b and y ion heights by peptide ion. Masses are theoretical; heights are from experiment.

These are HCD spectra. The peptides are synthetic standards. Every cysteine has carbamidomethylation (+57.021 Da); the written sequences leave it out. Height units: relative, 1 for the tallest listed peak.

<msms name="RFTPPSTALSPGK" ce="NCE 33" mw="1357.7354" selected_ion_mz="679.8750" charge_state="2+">
<moz>147.11 204.13 301.19 304.18 388.22 405.22 429.73 486.27 501.30 529.79 572.34 578.31 686.36 787.41 858.45 954.53 971.53 1058.56 1212.64</moz>
<intensity>0.150 0.200 1.000 0.010 0.240 0.060 0.030 0.010 0.020 0.030 0.010 0.020 0.020 0.050 0.160 0.040 0.140 0.380 0.030</intensity>
<ann>"y1" "y2" "y3" "b2" "y4" "b3" "b8^2" "b9^2" "y5" "b10^2" "y6" "b11^2" "b6" "b7" "b8" "y10" "b9" "b10" "b12"</ann>
</msms>

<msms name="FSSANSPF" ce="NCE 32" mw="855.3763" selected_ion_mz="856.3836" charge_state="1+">
<moz>166.09 235.11 263.14 322.14 350.17 393.18 507.22 594.25</moz>
<intensity>0.020 0.090 1.000 0.070 0.190 0.030 0.060 0.110</intensity>
<ann>"y1" "b2" "y2" "b3" "y3" "b4" "b5" "b6"</ann>
</msms>

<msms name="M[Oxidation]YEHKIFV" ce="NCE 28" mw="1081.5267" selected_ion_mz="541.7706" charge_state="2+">
<moz>118.09 265.15 311.11 322.20 409.70 440.15 483.23 506.33 643.39 705.30 772.44 818.39</moz>
<intensity>0.133 1.000 0.244 0.111 0.156 0.133 0.844 0.156 0.289 0.444 0.178 0.889</intensity>
<ann>"y1" "y2" "b2" "y5^2" "b6^2" "b3" "b7^2" "y4" "y5" "b5" "y6" "b6"</ann>
</msms>